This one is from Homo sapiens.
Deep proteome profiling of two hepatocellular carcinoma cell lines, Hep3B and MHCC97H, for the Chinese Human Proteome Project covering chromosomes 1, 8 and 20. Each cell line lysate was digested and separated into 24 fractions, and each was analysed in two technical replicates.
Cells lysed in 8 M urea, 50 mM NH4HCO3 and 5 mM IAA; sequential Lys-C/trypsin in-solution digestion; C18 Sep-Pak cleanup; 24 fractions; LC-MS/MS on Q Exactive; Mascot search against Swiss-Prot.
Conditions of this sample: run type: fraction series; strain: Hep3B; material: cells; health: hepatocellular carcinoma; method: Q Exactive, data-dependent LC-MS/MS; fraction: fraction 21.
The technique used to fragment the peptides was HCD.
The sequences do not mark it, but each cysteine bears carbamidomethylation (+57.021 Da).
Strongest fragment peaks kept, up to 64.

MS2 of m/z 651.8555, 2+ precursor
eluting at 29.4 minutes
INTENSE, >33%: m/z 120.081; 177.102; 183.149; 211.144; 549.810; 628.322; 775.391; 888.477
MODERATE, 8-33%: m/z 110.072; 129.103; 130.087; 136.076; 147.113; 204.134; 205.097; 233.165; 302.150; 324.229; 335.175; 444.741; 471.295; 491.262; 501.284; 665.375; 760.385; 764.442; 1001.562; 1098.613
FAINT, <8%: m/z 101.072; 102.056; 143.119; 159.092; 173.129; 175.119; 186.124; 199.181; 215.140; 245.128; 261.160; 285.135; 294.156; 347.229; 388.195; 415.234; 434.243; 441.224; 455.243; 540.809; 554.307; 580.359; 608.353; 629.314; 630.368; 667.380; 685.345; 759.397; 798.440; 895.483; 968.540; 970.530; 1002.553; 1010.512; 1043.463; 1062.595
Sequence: GFPIIFHGVMGK (0.99)
Precursor mass error: +0.8 ppm
Bonds covered: 10 of 11
Protein match: Helicase MOV-10 (MOV10, Q9HCE1)
Residues: 773-784
Precursor neutral mass: 1301.696 Da
Order taken from the database: G1-F2
Fragment assignments:
110.072	imm. H
120.081	imm. F
129.103	y1-H2O
130.087	y1-NH3
147.113	y1
177.102	a2
183.149	internal PI-CO
186.124	y2-H2O
204.134	y2
205.097	b2
211.144	internal PI
233.165	internal IF-CO
245.128	internal FP
261.160	internal IF
285.135	internal FH
294.156	internal HGV
302.150	b3
324.229	internal PII
335.175	y3
388.195	y7^2+
415.234	b4
434.243	y4
441.224	internal FHGV
444.741	y8^2+
455.243	internal IFHG
471.295	internal FPII
491.262	y5
501.284	y9^2+
549.810	y10^2+
608.353	internal PIIFH
628.322	y6
665.375	internal PIIFHG
775.391	y7
888.477	y8
968.540	b9
1001.562	y9
1098.613	y10